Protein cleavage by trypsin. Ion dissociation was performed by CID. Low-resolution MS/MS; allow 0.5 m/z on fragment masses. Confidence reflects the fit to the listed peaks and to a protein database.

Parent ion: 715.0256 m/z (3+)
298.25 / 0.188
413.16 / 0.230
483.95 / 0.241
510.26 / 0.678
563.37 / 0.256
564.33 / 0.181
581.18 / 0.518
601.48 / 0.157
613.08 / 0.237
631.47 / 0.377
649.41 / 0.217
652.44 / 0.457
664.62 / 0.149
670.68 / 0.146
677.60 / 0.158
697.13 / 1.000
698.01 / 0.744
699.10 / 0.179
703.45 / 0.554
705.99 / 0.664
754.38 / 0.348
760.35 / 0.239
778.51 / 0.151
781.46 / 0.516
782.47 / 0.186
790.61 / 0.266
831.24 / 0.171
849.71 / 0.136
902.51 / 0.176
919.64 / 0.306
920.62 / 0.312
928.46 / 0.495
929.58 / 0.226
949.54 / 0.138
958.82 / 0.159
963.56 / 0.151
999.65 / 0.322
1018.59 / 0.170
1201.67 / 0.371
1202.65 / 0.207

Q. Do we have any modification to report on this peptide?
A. No, none to report.

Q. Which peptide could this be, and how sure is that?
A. NLQEQHIYVVESEENLAK (99%)

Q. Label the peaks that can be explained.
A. 703.45 y6 | 790.61 y7 | 919.64 y8 | 1018.59 y9 | 958.82 y16^2 | 563.37 b9^2 | 613.08 b10^2 | 677.60 b11^2 | 963.56 b16^2 | 902.51 y8-17 | 949.54 y16-18^2